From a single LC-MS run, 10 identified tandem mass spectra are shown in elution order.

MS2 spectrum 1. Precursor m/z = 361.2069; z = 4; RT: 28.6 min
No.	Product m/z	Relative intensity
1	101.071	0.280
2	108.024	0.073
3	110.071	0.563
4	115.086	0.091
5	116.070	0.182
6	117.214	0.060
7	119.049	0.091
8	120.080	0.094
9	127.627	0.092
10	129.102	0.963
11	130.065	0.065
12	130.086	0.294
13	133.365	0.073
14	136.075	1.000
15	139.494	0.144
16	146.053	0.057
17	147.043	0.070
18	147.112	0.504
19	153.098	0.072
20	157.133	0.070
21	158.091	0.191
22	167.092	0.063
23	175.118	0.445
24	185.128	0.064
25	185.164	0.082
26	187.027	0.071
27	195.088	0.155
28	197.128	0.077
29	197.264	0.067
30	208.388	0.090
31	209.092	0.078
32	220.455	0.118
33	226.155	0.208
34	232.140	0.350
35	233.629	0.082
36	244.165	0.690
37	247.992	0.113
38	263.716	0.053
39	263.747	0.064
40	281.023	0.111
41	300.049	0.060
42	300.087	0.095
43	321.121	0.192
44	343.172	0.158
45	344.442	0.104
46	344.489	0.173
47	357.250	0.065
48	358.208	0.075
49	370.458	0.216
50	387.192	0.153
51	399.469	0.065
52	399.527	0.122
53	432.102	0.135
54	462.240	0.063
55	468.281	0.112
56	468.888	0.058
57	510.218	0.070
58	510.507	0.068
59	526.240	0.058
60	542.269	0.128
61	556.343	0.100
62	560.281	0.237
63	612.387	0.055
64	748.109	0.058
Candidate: NKHQQHLAQLPK
Confidence: high
Modified residues: none | Molecular formula: C63H104N22O17 | Explained intensity: 37% | Protein match: CDP-diacylglycerol--serine O-phosphatidyltransferase PssA (pssA, P23830)
Peak identities:
- y1, 147.112
- y2, 244.165
- y3, 357.250
- y5, 556.343
- b6++, 387.192
- y1-H2O, 129.102
- y1-NH3, 130.086
- y2-H2O, 226.155
- y4-NH3, 468.281
- Q immonium, 101.071
- H immonium, 110.071

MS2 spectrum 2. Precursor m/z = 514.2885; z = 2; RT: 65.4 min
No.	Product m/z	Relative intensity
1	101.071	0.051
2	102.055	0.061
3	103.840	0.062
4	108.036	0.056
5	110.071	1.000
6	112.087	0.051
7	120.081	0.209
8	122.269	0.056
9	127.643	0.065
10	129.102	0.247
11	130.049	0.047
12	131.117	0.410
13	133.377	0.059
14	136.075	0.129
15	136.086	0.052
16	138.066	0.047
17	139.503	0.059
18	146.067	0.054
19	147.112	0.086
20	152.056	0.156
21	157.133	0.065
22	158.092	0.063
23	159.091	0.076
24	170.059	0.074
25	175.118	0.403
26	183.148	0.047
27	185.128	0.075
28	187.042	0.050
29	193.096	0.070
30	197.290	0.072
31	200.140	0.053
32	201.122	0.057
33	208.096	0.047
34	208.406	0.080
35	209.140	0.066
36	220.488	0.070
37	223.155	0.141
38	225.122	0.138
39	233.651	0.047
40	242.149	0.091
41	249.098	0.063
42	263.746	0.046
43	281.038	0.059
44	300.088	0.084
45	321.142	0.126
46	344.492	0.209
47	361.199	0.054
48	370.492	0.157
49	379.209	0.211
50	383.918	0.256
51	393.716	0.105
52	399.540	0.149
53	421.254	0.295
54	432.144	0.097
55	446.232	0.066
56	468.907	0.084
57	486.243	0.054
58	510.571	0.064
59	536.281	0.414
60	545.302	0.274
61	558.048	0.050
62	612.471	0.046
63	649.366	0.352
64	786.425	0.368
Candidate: LQHIDFVR
Confidence: very high
Modified residues: none | Molecular formula: C47H74N14O12 | Explained intensity: 45% | Protein match: Large ribosomal subunit protein bL25 (rplY, Q8XE69)
Peak identities:
- y1, 175.118
- y3, 421.254
- y4, 536.281
- y5, 649.366
- y6, 786.425
- y6++, 393.716
- b2, 242.149
- b3, 379.209
- y1-NH3, 158.092
- b2-NH3, 225.122
- b3-H2O, 361.199
- Q immonium, 101.071
- H immonium, 110.071
- R-NH3 immonium, 112.087
- F immonium, 120.081

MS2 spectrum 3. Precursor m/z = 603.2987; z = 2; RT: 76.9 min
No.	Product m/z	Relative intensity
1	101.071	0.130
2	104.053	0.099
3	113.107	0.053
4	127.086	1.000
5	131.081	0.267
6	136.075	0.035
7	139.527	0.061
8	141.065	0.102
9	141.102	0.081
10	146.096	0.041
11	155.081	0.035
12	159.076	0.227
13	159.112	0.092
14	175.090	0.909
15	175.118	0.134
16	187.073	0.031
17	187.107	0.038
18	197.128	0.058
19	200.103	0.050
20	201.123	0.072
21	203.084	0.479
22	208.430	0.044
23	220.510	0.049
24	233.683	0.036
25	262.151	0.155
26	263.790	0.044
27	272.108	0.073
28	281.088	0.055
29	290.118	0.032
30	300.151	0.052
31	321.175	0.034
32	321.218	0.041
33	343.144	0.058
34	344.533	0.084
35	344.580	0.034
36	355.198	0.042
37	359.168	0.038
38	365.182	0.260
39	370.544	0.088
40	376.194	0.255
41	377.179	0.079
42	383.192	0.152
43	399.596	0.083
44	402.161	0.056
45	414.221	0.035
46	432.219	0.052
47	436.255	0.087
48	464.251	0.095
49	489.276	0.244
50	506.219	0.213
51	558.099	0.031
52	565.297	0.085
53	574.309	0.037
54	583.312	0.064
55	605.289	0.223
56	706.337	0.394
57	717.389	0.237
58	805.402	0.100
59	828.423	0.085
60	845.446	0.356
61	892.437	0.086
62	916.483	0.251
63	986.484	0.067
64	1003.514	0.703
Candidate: AMSAQDLLNSR
Confidence: very high
Modified residues: none | Molecular formula: C48H84N16O18S | Explained intensity: 54% | Protein match: Methionyl-tRNA formyltransferase (fmt, Q8X8F1)
Peak identities:
- y1, 175.118
- y2, 262.151
- y3, 376.194
- y4, 489.276
- y6, 717.389
- y7, 845.446
- y8, 916.483
- y9, 1003.514
- b2, 203.084
- b3, 290.118
- y3-NH3, 359.168
- y7-NH3, 828.423
- y7-H2O++, 414.221
- y9-NH3, 986.484
- b3-H2O, 272.108
- b4-H2O, 343.144
- a2, 175.090
- internal-SA-CO, 131.081
- internal-SA-H2O, 141.065
- internal-SA, 159.076
- internal-AQ, 200.103
- internal-SAQD, 402.161
- Q immonium, 101.071
- M immonium, 104.053

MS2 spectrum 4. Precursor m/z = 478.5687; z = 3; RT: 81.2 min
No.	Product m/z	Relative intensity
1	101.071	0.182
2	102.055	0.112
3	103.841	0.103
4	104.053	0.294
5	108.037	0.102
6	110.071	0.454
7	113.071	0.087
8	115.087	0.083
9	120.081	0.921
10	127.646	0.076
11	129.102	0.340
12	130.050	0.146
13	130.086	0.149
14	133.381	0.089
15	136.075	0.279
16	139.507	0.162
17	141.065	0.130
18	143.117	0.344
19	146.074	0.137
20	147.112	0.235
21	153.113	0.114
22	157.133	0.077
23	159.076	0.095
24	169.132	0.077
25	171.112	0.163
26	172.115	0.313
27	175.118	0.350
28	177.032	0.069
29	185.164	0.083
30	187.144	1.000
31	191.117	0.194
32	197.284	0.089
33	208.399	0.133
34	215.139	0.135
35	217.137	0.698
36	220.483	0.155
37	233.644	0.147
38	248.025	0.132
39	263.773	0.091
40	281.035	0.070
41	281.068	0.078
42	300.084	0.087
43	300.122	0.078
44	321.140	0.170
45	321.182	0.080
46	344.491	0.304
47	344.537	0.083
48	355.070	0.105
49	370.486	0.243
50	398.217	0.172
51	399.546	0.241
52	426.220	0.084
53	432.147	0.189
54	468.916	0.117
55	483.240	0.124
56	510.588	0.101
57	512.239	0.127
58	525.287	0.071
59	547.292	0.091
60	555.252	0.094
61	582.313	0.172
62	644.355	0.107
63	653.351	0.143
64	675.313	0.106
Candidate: TIFHLM(ox)PCAEQK
Confidence: high
Modified residues: oxidation on M6 | Molecular formula: C63H100N16O18S2 | Explained intensity: 35% | Protein match: CDP-diacylglycerol--serine O-phosphatidyltransferase PssA (pssA, P23830)
Peak identities:
- y1, 147.112
- y6, 675.313
- b2, 215.139
- y1-H2O, 129.102
- y1-NH3, 130.086
- a2, 187.144
- internal-IFH, 398.217
- Q immonium, 101.071
- E immonium, 102.055
- M immonium, 104.053
- H immonium, 110.071
- F immonium, 120.081

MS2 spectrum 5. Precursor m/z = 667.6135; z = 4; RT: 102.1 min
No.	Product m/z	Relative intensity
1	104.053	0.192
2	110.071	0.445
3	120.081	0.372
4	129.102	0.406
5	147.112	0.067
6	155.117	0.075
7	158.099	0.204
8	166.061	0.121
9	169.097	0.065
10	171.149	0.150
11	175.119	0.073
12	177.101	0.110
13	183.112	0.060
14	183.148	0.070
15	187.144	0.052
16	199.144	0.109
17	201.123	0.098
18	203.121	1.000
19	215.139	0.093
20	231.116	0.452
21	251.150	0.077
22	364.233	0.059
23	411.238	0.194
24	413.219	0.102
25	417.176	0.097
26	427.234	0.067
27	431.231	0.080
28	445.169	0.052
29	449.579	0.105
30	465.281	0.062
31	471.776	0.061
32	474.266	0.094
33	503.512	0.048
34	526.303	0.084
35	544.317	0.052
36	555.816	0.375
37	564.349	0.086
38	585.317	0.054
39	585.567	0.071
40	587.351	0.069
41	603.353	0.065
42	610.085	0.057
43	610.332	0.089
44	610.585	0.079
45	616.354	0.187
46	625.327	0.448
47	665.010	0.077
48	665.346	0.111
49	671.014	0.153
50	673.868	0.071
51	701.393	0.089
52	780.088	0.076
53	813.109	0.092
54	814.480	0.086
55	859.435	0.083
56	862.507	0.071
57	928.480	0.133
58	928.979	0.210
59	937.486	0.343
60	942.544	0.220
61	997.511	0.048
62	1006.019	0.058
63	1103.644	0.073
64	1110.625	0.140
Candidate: MVVTLIHPIAMDDGLRFAIREGGR
Confidence: high
Modified residues: none | Molecular formula: C117H195N35O32S2 | Explained intensity: 66% | Protein match: Elongation factor Tu (tufA, P0A6N3)
Peak identities:
- y1, 175.119
- y11++, 616.354
- y11+++, 411.238
- y12++, 673.868
- y12+++, 449.579
- y17++, 937.486
- y17+++, 625.327
- y18++, 1006.019
- y18+++, 671.014
- y21+++, 780.088
- y21++++, 585.317
- y22+++, 813.109
- y22++++, 610.085
- b2, 231.116
- b4, 431.231
- b5, 544.317
- y17-H2O++, 928.480
- y17-NH3++, 928.979
- y18-NH3++, 997.511
- b4-H2O, 413.219
- b5-H2O, 526.303
- a2, 203.121
- internal-VV-CO, 171.149
- internal-VT-H2O, 183.112
- internal-TL-CO, 187.144
- internal-VV, 199.144
- internal-VT, 201.123
- internal-TL, 215.139
- internal-IH, 251.150
- internal-LIH, 364.233
- internal-TLIH, 465.281
- M immonium, 104.053
- H immonium, 110.071
- F immonium, 120.081
- y21++++ isotope, 585.567
- y22++++ isotope, 610.332
- y22++++ 2nd isotope, 610.585

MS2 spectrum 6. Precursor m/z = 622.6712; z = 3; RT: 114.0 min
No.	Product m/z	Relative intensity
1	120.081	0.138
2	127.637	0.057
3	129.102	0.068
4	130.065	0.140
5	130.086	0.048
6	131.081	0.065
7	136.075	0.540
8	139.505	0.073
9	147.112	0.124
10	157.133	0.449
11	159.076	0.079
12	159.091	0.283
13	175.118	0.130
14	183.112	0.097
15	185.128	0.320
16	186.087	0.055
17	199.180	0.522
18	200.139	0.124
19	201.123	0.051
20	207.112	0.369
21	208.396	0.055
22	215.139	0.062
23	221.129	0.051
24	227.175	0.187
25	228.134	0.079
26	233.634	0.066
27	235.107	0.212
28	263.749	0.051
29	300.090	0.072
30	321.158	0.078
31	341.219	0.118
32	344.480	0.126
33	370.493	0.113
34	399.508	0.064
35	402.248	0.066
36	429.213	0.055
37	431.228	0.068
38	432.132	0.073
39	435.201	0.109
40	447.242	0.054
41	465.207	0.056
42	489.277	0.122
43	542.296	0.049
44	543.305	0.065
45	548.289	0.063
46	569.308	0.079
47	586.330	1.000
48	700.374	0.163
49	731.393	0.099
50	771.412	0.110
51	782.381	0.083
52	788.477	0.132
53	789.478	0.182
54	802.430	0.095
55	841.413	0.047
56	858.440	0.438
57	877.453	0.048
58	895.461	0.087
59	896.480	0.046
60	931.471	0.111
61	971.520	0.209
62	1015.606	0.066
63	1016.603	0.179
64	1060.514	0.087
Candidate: YAITFWLLSANPSINR
Confidence: very high
Modified residues: none | Molecular formula: C88H132N22O23 | Explained intensity: 71% | Protein match: Glycerol-3-phosphate acyltransferase (plsB, P58130)
Peak identities:
- y1, 175.118
- y3, 402.248
- y4, 489.277
- y5, 586.330
- y6, 700.374
- y7, 771.412
- y8, 858.440
- y9, 971.520
- b2, 235.107
- b6, 782.381
- b7, 895.461
- y5-NH3, 569.308
- y8-NH3, 841.413
- b4-H2O, 431.228
- b7-H2O, 877.453
- a2, 207.112
- internal-SA-CO, 131.081
- internal-AI-CO, 157.133
- internal-SA, 159.076
- internal-LS-H2O, 183.112
- internal-AI, 185.128
- internal-AN, 186.087
- internal-LL-CO, 199.180
- internal-IN-CO, 200.139
- internal-LS, 201.123
- internal-IT, 215.139
- internal-LL, 227.175
- internal-IN, 228.134
- internal-TFW, 435.201
- internal-ITFW, 548.289
- F immonium, 120.081
- Y immonium, 136.075
- W immonium, 159.091

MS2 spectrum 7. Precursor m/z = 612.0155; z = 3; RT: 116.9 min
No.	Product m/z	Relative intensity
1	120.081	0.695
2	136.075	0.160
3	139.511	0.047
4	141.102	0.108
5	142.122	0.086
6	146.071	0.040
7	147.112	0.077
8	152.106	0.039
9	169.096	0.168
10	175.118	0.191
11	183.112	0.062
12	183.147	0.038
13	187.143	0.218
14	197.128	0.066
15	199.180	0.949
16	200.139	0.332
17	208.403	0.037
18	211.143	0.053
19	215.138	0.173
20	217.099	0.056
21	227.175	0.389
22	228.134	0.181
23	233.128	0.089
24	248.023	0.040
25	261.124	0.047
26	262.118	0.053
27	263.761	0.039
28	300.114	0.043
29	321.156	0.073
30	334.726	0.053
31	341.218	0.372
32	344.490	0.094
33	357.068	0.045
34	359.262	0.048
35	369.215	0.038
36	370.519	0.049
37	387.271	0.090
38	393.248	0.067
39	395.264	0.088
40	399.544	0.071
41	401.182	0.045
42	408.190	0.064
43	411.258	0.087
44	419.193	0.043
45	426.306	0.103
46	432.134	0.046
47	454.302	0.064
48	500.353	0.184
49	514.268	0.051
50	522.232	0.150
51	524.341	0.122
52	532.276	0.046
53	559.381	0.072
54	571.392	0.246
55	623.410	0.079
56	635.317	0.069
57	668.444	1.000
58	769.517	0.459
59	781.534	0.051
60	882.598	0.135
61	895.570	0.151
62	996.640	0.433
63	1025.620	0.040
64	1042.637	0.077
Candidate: LTICTPYFNLPAILVR
Confidence: very high
Modified residues: none | Molecular formula: C87H140N20O21S | Explained intensity: 42% | Protein match: CDP-diacylglycerol--serine O-phosphatidyltransferase PssA (pssA, P23830)
Peak identities:
- y1, 175.118
- y3, 387.271
- y4, 500.353
- y5, 571.392
- y6, 668.444
- y6++, 334.726
- y7, 781.534
- y8, 895.570
- y9, 1042.637
- b2, 215.138
- b5, 532.276
- y9-NH3, 1025.620
- b2-H2O, 197.128
- b5-H2O, 514.268
- a2, 187.143
- internal-LPAI, 395.264
- internal-PYF, 408.190
- internal-TICT, 419.193
- internal-PYFN, 522.232
- internal-PYFNL, 635.317
- F immonium, 120.081
- Y immonium, 136.075
Looks chimeric with: LLNLPLSILVK (2+, m/z 611.91): y1 147.112, b2 227.175, b3 341.218, y3 359.262, b4 454.302, y5 559.381, y7 769.517, y8 882.598, y9 996.640

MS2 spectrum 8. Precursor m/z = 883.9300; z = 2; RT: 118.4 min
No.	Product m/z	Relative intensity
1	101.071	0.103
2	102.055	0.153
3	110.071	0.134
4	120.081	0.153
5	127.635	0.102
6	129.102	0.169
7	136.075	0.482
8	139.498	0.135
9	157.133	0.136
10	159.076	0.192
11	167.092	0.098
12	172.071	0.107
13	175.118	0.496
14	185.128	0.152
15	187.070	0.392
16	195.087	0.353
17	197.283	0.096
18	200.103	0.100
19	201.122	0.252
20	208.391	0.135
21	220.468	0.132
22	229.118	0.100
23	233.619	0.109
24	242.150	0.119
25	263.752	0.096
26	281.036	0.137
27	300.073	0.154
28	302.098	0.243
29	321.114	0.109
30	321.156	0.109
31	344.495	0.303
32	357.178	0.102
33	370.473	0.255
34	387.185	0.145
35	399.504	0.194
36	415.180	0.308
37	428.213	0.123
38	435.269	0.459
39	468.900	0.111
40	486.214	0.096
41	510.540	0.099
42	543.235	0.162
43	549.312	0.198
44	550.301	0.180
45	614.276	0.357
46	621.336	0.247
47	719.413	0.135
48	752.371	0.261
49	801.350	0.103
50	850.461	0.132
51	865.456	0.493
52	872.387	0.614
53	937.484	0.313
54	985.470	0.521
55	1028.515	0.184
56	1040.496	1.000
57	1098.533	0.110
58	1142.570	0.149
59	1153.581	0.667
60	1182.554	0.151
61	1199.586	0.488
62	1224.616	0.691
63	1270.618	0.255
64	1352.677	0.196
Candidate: DADLQAICSMGINLFR
Confidence: very high
Modified residues: none | Molecular formula: C75H123N21O24S2 | Explained intensity: 49% | Protein match: Methionine--tRNA ligase (metG, Q8X7E7)
Peak identities:
- y1, 175.118
- y3, 435.269
- y4, 549.312
- y6, 719.413
- y7, 850.461
- y8, 937.484
- y9, 1040.496
- y10, 1153.581
- y11, 1224.616
- y12, 1352.677
- b2, 187.070
- b3, 302.098
- b4, 415.180
- b5, 543.235
- b6, 614.276
- a2, 159.076
- a4, 387.185
- internal-AI-CO, 157.133
- internal-AI, 185.128
- internal-QA, 200.103
- internal-DL-CO, 201.122
- internal-DL, 229.118
- internal-LQ, 242.150
- internal-DLQ, 357.178
- internal-ADLQ, 428.213
- Q immonium, 101.071
- F immonium, 120.081

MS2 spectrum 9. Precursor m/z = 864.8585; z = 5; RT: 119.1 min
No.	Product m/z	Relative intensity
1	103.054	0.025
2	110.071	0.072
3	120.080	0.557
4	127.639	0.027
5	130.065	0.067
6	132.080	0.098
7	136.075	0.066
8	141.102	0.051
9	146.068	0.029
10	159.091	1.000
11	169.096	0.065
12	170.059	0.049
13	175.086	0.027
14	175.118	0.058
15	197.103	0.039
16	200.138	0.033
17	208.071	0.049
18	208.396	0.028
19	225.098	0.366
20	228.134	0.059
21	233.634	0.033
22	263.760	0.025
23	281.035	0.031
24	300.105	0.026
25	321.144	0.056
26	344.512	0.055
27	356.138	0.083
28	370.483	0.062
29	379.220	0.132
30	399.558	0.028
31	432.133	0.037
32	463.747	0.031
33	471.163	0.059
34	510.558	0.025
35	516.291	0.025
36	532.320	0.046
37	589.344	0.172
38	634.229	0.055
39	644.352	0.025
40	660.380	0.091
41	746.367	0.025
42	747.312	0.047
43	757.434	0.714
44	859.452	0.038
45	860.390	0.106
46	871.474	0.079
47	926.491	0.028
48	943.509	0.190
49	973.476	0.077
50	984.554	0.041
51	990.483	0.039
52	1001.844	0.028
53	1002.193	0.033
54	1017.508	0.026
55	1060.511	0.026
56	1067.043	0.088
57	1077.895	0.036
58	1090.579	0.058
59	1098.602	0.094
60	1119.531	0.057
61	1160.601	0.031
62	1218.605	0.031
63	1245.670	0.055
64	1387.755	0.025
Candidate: SHMDYLLLSYVLYHQGLVPPHIAAGINLNFWPAGPIFR
Confidence: high
Modified residues: none | Molecular formula: C207H303N51O49S | Explained intensity: 76% | Protein match: Glycerol-3-phosphate acyltransferase (plsB, P58130)
Peak identities:
- y1, 175.118
- y4, 532.320
- y5, 589.344
- y6, 660.380
- y7, 757.434
- y7++, 379.220
- y8, 943.509
- y9, 1090.579
- b2, 225.098
- b3, 356.138
- b4, 471.163
- b5, 634.229
- b6, 747.312
- b7, 860.390
- b8, 973.476
- b9, 1060.511
- b17++, 1017.508
- b18++, 1067.043
- b27+++, 1001.844
- y8-NH3, 926.491
- y8-NH3++, 463.747
- a2, 197.103
- internal-PA-CO, 141.102
- internal-PA, 169.096
- internal-IN-CO, 200.138
- internal-IN, 228.134
- internal-PPHIA, 516.291
- H immonium, 110.071
- F immonium, 120.080
- Y immonium, 136.075
- W immonium, 159.091

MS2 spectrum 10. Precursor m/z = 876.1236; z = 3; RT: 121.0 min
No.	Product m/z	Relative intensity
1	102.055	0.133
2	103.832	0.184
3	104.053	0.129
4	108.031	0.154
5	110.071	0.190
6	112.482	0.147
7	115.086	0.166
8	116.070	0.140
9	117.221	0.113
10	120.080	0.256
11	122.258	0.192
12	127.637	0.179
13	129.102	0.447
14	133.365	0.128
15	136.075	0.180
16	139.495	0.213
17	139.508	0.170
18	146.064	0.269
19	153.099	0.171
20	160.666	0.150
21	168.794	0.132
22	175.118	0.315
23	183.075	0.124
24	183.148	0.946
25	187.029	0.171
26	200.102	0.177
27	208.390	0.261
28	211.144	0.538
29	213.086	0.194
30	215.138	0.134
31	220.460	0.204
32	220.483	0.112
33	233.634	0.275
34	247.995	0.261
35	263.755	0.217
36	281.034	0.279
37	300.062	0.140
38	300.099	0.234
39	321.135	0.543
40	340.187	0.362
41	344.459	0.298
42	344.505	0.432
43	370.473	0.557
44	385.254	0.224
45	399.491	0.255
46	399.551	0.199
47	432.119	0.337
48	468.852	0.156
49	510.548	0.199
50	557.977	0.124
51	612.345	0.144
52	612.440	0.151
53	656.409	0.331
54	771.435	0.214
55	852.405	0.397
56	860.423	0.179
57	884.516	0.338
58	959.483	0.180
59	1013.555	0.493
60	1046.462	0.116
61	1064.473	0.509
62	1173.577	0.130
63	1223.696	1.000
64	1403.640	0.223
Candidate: AQCLAHDLPDPLEPLEIDGTLLPR
Confidence: high
Modified residues: none | Molecular formula: C116H188N30O37S | Explained intensity: 32% | Protein match: Glycerol-3-phosphate acyltransferase (plsB, P58130)
Peak identities:
- y1, 175.118
- y3, 385.254
- y6, 656.409
- y7, 771.435
- y8, 884.516
- y9, 1013.555
- y11, 1223.696
- y11++, 612.345
- b2, 200.102
- b8, 852.405
- b10, 1064.473
- b13, 1403.640
- b2-NH3, 183.075
- b10-H2O, 1046.462
- internal-PLE, 340.187
- E immonium, 102.055
- H immonium, 110.071

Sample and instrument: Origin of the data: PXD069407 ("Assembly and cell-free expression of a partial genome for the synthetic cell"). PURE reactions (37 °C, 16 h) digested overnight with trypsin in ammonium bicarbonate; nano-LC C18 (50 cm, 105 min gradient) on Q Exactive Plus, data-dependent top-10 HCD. Conditions of this sample: material: cell-free expression reaction (PURE system); time: 16 h at 37 °C; extract: tryptic digest. Cleavage enzyme: trypsin.